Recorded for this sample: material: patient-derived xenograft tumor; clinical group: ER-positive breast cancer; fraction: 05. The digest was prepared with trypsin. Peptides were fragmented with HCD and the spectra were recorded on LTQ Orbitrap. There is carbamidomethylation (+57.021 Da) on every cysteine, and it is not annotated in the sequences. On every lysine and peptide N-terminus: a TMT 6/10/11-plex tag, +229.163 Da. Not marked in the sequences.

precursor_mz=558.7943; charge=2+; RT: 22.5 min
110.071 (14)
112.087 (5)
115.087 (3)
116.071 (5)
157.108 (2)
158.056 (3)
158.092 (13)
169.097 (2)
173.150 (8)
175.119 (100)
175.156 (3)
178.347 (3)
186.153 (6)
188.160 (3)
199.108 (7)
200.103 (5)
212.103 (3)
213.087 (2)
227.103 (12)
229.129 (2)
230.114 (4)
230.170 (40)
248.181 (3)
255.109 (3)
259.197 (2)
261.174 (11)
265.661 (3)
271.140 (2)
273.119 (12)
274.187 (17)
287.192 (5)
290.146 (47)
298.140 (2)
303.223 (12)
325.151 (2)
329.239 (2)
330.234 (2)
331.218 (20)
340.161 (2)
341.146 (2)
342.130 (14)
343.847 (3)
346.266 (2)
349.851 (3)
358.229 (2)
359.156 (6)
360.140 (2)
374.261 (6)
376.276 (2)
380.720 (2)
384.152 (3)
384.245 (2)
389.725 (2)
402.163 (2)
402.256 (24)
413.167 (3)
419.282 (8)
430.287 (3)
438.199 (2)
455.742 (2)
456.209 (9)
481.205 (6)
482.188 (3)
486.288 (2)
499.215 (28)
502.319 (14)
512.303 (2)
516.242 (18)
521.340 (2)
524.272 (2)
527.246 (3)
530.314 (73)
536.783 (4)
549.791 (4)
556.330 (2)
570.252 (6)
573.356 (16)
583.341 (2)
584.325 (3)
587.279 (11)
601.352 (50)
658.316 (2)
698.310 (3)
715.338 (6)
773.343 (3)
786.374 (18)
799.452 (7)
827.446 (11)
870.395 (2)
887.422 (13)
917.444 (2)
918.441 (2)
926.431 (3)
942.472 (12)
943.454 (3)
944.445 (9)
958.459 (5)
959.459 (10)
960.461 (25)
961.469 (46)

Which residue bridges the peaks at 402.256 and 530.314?
The residue mass of glutamine (Q) is 128.059, which matches the gap of 128.058.

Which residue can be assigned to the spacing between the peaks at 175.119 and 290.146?
The step is 115.027; aspartate (D) has residue mass 115.027 and matches it.

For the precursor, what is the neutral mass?
Multiplying (m/z − 1.00728) by 2 gives a neutral mass of 1115.574 Da.

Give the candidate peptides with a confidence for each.
TAQAPEDR
Confidence in the match: 99%
Next best: none found

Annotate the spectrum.
Imm-R-NH3 112.087
y1-H2O 157.108
y1-NH3 158.092
internal AP 169.097
y1 175.119
internal PE-CO 199.108
internal AQ 200.103
internal PE 227.103
cleaved tag 230.170
internal AQA 271.140
y2-NH3 273.119
y2 290.146
internal APE 298.140
a1 303.223
b1 331.218
internal PED 342.130
a2 374.261
b2-H2O 384.245
y3-NH3 402.163
b2 402.256
internal APED 413.167
y4-NH3 499.215
a3 502.319
b3-H2O 512.303
y4 516.242
b3 530.314
parent-H2O++ 549.791
y5-NH3 570.252
a4 573.356
b4-H2O 583.341
b4-NH3 584.325
y5 587.279
b4 601.352
y6-NH3 698.310
y6 715.338
y7 786.374
a6 799.452
b6 827.446
b7 942.472

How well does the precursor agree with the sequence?
From the calculated m/z, 558.7960, an error of -3.0 ppm follows.

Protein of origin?
Dynamin-binding protein (DNMBP, Q6XZF7, Homo sapiens), residues 1496 to 1503.

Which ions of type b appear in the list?
b1, b2, b3, b4, b6 and b7.